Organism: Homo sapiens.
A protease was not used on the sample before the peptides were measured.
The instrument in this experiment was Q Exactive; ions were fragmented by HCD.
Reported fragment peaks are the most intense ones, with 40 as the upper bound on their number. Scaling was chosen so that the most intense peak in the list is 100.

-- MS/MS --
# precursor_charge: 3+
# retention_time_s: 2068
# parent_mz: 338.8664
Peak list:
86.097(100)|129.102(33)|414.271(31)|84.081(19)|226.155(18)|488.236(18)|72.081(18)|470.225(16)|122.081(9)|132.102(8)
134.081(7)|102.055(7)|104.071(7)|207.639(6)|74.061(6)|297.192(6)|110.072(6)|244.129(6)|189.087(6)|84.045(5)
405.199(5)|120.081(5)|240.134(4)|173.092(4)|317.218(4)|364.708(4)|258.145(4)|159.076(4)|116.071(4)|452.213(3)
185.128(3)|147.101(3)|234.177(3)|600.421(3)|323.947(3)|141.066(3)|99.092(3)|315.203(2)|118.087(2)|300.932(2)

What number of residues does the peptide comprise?
9 residues long.

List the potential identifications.
KEETIPKAV 99%

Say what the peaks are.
{"72.081": "V immonium", "74.061": "T immonium", "84.045": "E-H2O immonium", "84.081": "K-NH3 immonium", "86.097": "L/I immonium", "102.055": "E immonium", "118.087": "y(1)+", "207.639": "y(4)++", "226.155": "internal-PK", "240.134": "b(2)-H2O+", "258.145": "b(2)+", "297.192": "internal-PKA", "317.218": "y(3)+", "414.271": "y(4)+", "470.225": "b(4)-H2O+", "488.236": "b(4)+"}

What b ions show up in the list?
b2 and b4.

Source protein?
HEAT repeat-containing protein 1 (HEATR1, Q9H583), residues 1477 to 1485.

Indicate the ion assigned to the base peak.
The ion L/I immonium gives the peak at m/z 86.097; it corresponds to the immonium ion of leucine or isoleucine.

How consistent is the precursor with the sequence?
Theory gives m/z 338.8658; the error is then +1.6 ppm.